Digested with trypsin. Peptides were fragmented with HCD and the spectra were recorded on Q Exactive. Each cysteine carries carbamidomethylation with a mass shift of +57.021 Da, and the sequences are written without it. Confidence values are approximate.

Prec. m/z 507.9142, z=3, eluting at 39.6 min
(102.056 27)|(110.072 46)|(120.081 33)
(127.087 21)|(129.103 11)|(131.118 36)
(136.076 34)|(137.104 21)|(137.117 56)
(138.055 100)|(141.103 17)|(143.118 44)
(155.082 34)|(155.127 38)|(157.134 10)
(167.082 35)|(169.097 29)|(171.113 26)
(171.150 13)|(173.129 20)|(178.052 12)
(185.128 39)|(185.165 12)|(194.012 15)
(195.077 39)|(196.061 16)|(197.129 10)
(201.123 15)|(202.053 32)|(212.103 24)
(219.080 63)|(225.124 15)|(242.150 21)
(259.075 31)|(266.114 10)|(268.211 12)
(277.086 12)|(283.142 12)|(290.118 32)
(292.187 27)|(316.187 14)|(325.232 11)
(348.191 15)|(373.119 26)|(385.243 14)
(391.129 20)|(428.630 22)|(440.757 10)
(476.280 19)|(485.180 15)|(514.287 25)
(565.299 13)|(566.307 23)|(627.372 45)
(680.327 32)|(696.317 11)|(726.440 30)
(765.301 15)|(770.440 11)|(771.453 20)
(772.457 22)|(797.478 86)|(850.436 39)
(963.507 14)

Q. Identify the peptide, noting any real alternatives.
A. EM[+15.9949]NPALGIDCLHK[+8.0142]
Estimated probability: 99%

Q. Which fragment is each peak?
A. 137.117: y1-H2O+; 110.072: H immonium; 850.436: y7+; 155.127: y1+; 680.327: y5+; 259.075: b2-H2O+; 292.187: y2+; 102.056: a1+; 373.119: b3-H2O+; 566.307: y10++; 242.150: internal-ALG; 391.129: b3+; 565.299: y4+; 283.142: internal-NPA; 277.086: b2+

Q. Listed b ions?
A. b2 and b3.

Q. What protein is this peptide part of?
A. T-complex protein 1 subunit epsilon (CCT5, P48643, Homo sapiens), residues 484 to 496.

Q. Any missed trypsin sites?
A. No missed cleavages.